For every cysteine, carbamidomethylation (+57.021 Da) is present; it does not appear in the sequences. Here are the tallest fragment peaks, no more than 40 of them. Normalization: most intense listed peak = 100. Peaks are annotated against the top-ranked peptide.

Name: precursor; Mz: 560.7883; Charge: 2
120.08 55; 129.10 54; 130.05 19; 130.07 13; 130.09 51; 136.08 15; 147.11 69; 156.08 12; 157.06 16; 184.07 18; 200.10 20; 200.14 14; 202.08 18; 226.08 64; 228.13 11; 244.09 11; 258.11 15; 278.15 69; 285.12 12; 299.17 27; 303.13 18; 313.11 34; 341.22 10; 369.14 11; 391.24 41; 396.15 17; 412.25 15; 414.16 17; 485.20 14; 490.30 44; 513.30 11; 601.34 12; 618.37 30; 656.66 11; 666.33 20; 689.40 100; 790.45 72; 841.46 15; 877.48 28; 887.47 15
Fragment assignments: y1 (147.11); y2 (278.15); y3 (391.24); y4 (490.30); y5 (618.37); y6 (689.40); y7 (790.45); y8 (877.48); b1 (130.05); b2 (244.09); y1-H2O (129.10); y1-NH3 (130.09); y5-NH3 (601.34); b2-H2O (226.08); b3-H2O (313.11); b4-H2O (414.16); b5-H2O (485.20); a3 (303.13); internal-NS-H2O (184.07); internal-AQ (200.10); internal-QV-CO (200.14); internal-NS (202.08); internal-QV (228.13); internal-AQV (299.17); internal-QVL (341.22); internal-AQVL (412.25)
Potential peptides:
1. [Acetyl]-SNSTAQVLMK: near certain
Modifications: acetylation on the N-terminus; Mass error: +2.4 ppm; Explained intensity: 79%; Cleavages seen: 9 of 9; Neutral mass: 1119.562 Da

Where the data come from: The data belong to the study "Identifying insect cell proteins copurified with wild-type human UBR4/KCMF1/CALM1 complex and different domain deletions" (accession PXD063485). The sample comes from Trichoplusia ni. Sample conditions: strain: High Five cells; material: purified recombinant human UBR4/KCMF1/CALM1 complex with copurified insect proteins; extract: HisTrap affinity and size-exclusion purification. The peptides come from proteins digested with trypsin. Spectra were recorded on Orbitrap Exploris 480 using HCD fragmentation.